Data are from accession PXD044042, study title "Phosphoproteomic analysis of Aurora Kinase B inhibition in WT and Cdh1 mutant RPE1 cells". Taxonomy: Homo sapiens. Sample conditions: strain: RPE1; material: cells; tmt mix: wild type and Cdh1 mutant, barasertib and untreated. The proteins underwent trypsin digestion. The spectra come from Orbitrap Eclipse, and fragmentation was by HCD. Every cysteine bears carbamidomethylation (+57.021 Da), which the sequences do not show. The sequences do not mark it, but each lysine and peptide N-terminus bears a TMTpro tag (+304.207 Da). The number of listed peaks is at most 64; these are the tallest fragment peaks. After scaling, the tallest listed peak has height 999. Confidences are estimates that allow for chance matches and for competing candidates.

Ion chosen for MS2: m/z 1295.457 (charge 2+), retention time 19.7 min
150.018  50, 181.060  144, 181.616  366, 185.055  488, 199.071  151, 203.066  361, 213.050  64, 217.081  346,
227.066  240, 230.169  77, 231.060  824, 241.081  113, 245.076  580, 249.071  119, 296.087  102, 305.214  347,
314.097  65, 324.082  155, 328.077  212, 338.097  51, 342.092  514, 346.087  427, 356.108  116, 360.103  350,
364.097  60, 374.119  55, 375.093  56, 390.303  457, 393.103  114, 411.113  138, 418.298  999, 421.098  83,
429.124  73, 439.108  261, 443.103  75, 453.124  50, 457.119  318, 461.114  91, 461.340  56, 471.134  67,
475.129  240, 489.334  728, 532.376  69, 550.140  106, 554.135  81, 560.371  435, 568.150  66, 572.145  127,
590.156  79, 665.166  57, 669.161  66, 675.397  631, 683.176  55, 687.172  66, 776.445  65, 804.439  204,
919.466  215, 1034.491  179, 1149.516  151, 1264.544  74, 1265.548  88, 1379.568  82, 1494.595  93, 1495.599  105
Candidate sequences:
1. LAADEDDDDDDEEDDDEDDD: 99%
Mods: only the fixed ones; Elemental formula: C92[13C]7H141N21[15N]2O58; Cleavages seen: 13 of 19; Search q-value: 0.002; Taxon: Homo sapiens; Cleavage: one end was not made by the enzyme
Marked peaks:
internal DE-CO	217.08
internal DE-H2O	227.07
y2-H2O	231.06
internal DE	245.08
y2	249.07
intact tag	305.21
internal DED-H2O	342.09
y3-H2O	346.09
internal DEE-H2O	356.11
internal DED	360.10
y3	364.10
internal DEE	374.12
a1	390.30
b1	418.30
internal DDDD	461.11
a2	461.34
y4-H2O	475.13
b2	489.33
a3	532.38
b3	560.37
y5-H2O	590.16
b4	675.40
a5	776.45
b5	804.44
b6	919.47
b7	1034.49
b8	1149.52
b9	1264.54
b9 isotope	1265.55
b10	1379.57
b11	1494.60
b11 isotope	1495.60